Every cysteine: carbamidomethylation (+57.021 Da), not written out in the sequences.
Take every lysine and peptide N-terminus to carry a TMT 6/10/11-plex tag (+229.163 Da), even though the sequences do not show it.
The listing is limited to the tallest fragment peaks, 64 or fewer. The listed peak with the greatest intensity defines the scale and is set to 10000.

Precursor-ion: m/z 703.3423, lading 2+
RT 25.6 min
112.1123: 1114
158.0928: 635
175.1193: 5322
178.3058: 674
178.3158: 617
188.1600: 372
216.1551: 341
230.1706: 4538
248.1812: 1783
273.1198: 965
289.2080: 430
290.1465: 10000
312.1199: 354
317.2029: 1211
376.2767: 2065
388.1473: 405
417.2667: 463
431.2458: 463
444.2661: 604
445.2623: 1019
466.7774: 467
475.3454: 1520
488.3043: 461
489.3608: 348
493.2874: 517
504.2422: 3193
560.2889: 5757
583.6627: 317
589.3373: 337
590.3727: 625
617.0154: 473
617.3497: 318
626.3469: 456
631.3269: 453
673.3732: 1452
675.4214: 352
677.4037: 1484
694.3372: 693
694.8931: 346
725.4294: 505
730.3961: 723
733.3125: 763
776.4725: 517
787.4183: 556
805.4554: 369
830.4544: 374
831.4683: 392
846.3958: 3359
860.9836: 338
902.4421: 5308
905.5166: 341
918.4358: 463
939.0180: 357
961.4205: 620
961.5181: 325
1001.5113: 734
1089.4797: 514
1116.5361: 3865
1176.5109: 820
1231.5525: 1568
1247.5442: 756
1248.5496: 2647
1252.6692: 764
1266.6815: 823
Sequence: SQDLGGDVDDR - 99%
Elemental formula: C53[13C]4H93N16[15N]O24 | Error: +1.2 ppm | Intensity explained: 65% | Cleavages seen: 10 of 10 | Observed mass: 1404.670 Da | Stretches of unproven order: none
Fragment annotation:
m/z 290.1465: y2
m/z 560.2889: b3
m/z 175.1193: y1
m/z 902.4421: b7
m/z 230.1706: whole tag
m/z 1116.5361: b9
m/z 846.3958: y8
m/z 504.2422: y4
m/z 673.3732: b4
m/z 317.2029: b1
m/z 445.2623: b2
m/z 273.1198: y2-NH3
m/z 733.3125: y7
m/z 1001.5113: b8
m/z 730.3961: b5
m/z 694.3372: prec-H2O(2+)
m/z 158.0928: y1-NH3
m/z 961.4205: y9
m/z 787.4183: b6
m/z 1089.4797: y10
m/z 417.2667: a2
m/z 289.2080: a1
m/z 388.1473: y3-NH3

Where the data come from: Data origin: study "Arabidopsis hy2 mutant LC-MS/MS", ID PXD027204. The sample was taken from Arabidopsis thaliana. The study asks how the phytochromobilin synthase gene HY2 takes part in the salt stress response of Arabidopsis. Seedlings of wild type (Col-4) and the hy2 mutant were treated with 200 mM NaCl or water (mock) for 5 h. Proteins were compared by TMT6-labelled quantitative proteomics with peptide pre-fractionation. Conditions of this sample: strain: Col-4; material: seedlings; genotype: wild type; medium: half-strength Murashige and Skoog, 1% sucrose, agar; fraction: 5. The digestion used trypsin. Spectra from Orbitrap Fusion Lumos, fragmentation method HCD.